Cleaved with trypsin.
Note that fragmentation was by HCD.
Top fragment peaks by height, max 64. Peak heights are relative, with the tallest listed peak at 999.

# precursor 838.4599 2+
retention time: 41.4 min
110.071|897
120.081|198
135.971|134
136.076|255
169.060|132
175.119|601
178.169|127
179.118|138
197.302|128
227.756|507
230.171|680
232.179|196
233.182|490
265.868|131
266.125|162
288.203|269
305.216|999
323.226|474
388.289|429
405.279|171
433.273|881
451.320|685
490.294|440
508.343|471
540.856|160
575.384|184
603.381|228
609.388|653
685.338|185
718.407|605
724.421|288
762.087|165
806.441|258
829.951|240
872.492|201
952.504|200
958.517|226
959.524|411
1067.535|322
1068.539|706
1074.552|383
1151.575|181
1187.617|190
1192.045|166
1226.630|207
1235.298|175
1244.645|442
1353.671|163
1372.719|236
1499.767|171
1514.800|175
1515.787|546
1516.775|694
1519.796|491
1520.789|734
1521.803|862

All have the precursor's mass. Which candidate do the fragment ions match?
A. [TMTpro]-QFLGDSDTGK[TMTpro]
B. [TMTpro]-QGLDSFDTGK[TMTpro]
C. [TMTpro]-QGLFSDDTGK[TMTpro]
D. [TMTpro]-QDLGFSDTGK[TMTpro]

B fits best. Match counts for b and y ions: 7 for A, 11 for B, 9 for C and 9 for D.

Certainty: high, 99%
Annotated peaks: imm(F) at 120.081, cleaved tag at 305.216, a1 at 405.279, b1 at 433.273, y1 at 451.320, b2 at 490.294, y2 at 508.343, a3 at 575.384, b3 at 603.381, y3 at 609.388, b4 at 718.407, y4 at 724.421, precursor-NH3++ at 829.951, b6 at 952.504, y6 at 958.517, b7 at 1067.535, y9-NH3 at 1226.630